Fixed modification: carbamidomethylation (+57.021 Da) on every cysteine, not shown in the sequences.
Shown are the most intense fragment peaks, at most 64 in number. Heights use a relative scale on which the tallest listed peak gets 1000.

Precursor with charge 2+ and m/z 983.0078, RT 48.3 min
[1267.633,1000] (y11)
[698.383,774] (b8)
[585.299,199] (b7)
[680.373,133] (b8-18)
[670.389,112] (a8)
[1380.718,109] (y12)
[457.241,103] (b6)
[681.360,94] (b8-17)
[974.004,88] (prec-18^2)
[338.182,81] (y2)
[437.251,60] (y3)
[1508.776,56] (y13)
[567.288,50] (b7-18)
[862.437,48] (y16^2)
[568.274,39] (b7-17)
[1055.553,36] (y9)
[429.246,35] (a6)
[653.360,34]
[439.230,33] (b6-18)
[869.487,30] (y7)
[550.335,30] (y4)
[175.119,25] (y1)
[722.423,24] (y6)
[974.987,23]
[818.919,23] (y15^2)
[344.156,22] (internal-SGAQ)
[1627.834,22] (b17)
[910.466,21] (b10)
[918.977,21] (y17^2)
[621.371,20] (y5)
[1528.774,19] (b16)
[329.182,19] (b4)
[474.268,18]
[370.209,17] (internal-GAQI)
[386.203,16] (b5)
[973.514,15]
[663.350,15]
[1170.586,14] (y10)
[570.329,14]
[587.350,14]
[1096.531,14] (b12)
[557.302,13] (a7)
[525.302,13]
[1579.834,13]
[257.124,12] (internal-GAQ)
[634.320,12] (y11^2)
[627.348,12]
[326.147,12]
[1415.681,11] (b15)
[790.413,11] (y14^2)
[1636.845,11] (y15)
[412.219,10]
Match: AGLSGAQIPDGEFTALVYR
How sure: 0.99
Modifications: none
Chemical formula: C88H137N23O28
Monoisotopic mass: 1964.0003 Da
Precursor error: +0.4 ppm
Intensity explained: 95%
Cleavages seen: 16 of 18
Neutral mass: 1964.001 Da
Order not fixed by the main ion series: A1-G2, G11-E12

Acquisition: Recorded for this sample: run type: standard. The peptide ions were fragmented by HCD. The peptides are synthetic standards.